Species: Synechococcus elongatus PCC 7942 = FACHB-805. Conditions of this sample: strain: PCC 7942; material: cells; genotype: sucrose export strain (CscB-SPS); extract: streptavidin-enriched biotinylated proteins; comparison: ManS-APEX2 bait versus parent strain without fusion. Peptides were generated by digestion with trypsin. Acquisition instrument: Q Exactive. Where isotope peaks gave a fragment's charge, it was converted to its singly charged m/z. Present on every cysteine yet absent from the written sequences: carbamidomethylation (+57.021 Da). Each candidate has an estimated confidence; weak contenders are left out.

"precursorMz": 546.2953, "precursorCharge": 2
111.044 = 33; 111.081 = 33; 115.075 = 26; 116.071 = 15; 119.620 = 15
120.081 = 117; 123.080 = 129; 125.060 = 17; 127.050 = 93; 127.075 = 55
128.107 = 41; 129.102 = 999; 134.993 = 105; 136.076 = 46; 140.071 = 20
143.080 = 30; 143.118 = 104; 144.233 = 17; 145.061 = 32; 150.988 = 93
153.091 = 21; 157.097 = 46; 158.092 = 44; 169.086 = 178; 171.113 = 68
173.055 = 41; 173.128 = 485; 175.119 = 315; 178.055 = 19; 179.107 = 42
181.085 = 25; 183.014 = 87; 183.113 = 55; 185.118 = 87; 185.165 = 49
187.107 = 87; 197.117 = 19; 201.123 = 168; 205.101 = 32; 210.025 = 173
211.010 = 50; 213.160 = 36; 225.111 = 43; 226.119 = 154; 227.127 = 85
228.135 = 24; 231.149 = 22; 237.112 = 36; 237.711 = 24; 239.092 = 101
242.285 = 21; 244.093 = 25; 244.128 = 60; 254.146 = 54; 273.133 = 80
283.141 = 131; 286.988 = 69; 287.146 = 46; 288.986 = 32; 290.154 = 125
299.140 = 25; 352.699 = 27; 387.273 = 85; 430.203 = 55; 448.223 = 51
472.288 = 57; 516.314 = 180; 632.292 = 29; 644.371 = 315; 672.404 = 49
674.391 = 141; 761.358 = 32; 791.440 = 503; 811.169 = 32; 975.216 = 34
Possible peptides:
1) GDKFQELVR (0.99)
Modified residues: none
Calculated mass: 1090.5771 Da
Mass error: -1.0 ppm
Explained intensity: 27%
Bond coverage: 6 of 8
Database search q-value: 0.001
Protein: Elongation factor Ts (tsf, Q31K58)
Measured neutral mass: 1090.576 Da
Annotated peaks:
y1 175.119
y3 387.273
y4 516.314
y5 644.371
y6 791.440
b2 173.055
b4 448.223
y1-NH3 158.092
b3-H2O 283.141
b4-H2O 430.203
a2 145.061
immonium F 120.081